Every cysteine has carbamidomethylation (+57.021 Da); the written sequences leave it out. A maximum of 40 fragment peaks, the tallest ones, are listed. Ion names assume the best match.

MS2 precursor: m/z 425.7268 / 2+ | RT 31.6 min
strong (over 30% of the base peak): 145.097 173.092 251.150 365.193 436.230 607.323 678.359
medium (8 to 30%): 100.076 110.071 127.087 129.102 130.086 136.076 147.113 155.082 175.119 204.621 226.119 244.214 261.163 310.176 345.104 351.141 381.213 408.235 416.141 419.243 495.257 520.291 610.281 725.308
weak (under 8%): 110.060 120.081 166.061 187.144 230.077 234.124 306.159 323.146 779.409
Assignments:
175.119  y1
306.159  y2
419.243  y3
520.291  y4
607.323  y5
678.359  y6
779.409  y7
173.092  b2
155.082  b2-18
226.119  b3-18
145.097  a2
Candidate sequences:
#1 ATASTLMR, 0.99
Modified residues: none
Elemental formula: C34H63N11O12S
Theoretical neutral mass: 849.4378 Da
Share of listed intensity explained: 43%
Bonds covered: 7 of 7
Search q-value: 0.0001
Protein's organism: Entamoeba histolytica
Order taken from the database: none
Probably mixed in: IHNAIDDNAYK (3+), giving y1 147.113, b2 251.150, y2 310.176, b3 365.193, y3 381.213, b4 436.230, y4 495.257, y5 610.281, y6 725.308

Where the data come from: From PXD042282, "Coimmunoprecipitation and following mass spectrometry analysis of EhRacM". Origin (species): Entamoeba histolytica HM-1:IMSS. Conditions of this sample: strain: HM-1:IMSS; material: trophozoites; genotype: empty vector (pEhEx-HA mock); treatment: DSP crosslinking; medium: BIS medium; extract: anti-HA co-immunoprecipitation eluate. The peptides result from digestion with trypsin. Instrument: Orbitrap Fusion Lumos.